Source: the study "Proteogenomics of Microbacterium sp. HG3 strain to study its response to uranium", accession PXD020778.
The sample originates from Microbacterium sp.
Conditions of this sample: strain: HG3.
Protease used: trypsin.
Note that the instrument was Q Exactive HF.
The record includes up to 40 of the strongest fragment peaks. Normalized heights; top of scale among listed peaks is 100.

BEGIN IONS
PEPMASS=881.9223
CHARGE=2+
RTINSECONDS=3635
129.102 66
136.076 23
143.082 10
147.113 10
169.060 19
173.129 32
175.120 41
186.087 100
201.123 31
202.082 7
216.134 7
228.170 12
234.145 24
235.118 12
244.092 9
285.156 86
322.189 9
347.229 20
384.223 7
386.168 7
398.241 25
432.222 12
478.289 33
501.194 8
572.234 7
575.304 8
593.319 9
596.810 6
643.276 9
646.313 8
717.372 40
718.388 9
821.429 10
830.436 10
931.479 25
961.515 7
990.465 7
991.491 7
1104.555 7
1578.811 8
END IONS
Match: AAAGDADAIADLDDRFR
Confidence: 99%
Mods: none; Molecular formula: C73H115N23O28; Monoisotopic mass: 1761.8282 Da; Matched intensity: 19%; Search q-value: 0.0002; Observed mass: 1761.830 Da; Order not fixed by the main ion series: A3-D5, A6-D7, I9-D11, L12-D13
Identified fragments:
  143.082 b2
  175.120 y1
  322.189 y2
  386.168 b5
  478.289 y3
  572.234 b7
  575.304 y4-H2O
  593.319 y4
  643.276 b8
  821.429 y6
  990.465 y8-NH3